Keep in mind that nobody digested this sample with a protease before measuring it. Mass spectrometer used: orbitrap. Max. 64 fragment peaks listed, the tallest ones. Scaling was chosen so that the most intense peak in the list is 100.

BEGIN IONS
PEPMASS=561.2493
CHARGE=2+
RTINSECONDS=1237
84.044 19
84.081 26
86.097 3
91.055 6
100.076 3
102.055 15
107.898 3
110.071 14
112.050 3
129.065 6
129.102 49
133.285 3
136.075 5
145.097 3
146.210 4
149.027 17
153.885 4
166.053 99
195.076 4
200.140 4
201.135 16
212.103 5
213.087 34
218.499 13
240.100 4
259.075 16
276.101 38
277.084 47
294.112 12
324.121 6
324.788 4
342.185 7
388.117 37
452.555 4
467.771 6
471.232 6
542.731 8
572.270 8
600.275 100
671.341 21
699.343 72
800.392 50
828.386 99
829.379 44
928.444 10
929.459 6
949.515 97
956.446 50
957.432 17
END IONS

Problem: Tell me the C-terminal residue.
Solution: Methionine (M).

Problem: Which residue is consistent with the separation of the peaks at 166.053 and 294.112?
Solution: The gap comes to 128.059. The residue that fits is glutamine (Q), residue mass 128.059.

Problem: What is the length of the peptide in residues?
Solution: Residues: 9.

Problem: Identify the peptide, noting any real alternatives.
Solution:
1. GQREEVEQM(ox), almost certain, 99%

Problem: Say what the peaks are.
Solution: imm. E-H2O (84.044), imm. E (102.055), y1 (166.053), y2-H2O (276.101), y2-NH3 (277.084), y2 (294.112), b3 (342.185), b4 (471.232), b5 (600.275), b6 (699.343), a7 (800.392), b7 (828.386), a8 (928.444), b8 (956.446)

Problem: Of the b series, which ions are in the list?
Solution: b3, b4, b5, b6, b7 and b8.

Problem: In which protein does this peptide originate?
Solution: Hsp70-binding protein 1 (HSPBP1, Q9NZL4), residues 85 to 93.